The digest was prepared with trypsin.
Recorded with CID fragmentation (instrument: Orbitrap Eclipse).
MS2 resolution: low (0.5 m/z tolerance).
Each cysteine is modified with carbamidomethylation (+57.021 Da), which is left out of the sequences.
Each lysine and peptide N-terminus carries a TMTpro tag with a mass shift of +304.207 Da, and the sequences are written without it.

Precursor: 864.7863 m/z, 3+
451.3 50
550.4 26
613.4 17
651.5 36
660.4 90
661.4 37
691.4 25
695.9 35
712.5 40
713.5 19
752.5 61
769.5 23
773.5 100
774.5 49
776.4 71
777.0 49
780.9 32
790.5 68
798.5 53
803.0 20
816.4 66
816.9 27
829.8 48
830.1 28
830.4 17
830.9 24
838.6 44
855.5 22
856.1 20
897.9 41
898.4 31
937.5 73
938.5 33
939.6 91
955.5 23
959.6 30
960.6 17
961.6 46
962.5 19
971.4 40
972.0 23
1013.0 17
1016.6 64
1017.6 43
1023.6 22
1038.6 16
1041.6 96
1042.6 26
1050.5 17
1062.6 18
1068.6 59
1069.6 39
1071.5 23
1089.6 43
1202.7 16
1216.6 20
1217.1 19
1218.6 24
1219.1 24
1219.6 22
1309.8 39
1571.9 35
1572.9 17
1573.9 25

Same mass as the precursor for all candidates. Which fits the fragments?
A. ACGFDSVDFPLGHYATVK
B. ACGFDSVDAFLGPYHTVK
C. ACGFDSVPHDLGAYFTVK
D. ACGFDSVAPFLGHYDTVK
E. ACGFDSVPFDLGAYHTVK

Answer: C

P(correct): 0.99
Labelled peaks:
  451.3 y1
  550.4 y2
  651.5 y3
  695.9 b10++
  752.5 b11++
  776.4 y11++
  780.9 b12++
  798.5 y4
  816.4 b13++
  855.5 b5
  897.9 b14++
  961.6 y5
  962.5 y5 iso1
  971.4 b15++
  1013.0 b16-H2O++
  1023.6 b7-H2O
  1041.6 b7
  1042.6 b7 iso1
  1062.6 b17-H2O++
  1071.5 b17++
  1089.6 y7
  1202.7 y8